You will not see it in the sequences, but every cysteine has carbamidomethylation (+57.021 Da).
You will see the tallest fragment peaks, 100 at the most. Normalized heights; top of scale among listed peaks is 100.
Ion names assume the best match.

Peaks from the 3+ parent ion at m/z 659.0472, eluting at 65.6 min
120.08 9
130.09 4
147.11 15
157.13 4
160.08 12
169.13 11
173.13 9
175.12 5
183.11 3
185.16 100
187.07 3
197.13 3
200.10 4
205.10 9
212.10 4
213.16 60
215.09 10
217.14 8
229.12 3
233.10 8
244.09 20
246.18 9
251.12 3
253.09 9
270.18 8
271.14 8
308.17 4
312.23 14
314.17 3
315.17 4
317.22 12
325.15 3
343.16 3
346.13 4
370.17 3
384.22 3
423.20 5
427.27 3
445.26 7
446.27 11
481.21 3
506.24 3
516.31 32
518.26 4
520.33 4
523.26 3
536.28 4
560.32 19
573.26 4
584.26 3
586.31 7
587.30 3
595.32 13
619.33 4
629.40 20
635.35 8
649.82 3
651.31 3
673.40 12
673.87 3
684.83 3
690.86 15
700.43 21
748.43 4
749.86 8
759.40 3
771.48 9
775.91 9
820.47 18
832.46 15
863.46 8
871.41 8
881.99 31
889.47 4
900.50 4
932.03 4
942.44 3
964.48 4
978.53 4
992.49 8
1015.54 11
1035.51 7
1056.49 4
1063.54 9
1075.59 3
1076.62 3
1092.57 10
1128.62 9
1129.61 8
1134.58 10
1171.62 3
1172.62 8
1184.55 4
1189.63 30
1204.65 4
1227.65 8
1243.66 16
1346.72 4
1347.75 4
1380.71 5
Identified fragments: 147.11 is y1, 246.18 is y2, 317.22 is y3, 516.31 is y5, 629.40 is y6, 700.43 is y7, 771.48 is y8, 900.50 is y9, 1015.54 is y10, 1128.62 is y11, 1243.66 is y12, 1380.71 is y13, 690.86 is y13(2+), 775.91 is y15(2+), 832.46 is y16(2+), 881.99 is y17(2+), 213.16 is b2, 312.23 is b3, 1204.65 is b11, 1346.72 is b13, 673.87 is b13(2+), 130.09 is y1-NH3, 427.27 is y4-H2O, 185.16 is a2, 200.10 is int(AQ), 229.12 is int(DI), 253.09 is int(HD), 270.18 is int(VIG), 271.14 is int(AQA), 308.17 is int(GLH), 384.22 is int(AIAQ), 423.20 is int(GLHD), 481.21 is int(HDID)
Possible identities:
* LVVIGLHDIDEAAIAQAVK	near certain
Chemical formula: C89H151N23O27
Calculated monoisotopic mass: 1974.1150 Da
Share of listed intensity explained: 51%
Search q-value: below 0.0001
Source protein: Hypothetical CobW (BruAb1_1308, Q57CJ1)
Protein positions: 328-346
Taxon: Brucella abortus
Likely interfering peptide: GGEVFTPVPNGTFLNGITR, charge 3, m/z 659.35; its peaks: 175.12 is y1, 244.09 is b3, 343.16 is b4, 446.27 is y4, 560.32 is y5, 673.40 is y6, 820.47 is y7, 1189.63 is y11

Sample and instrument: The sample material stems from Brucella abortus. Conditions of this sample: strain: 104-M; material: cells. Proteins were proteolysed with trypsin. Note that the instrument was Q Exactive.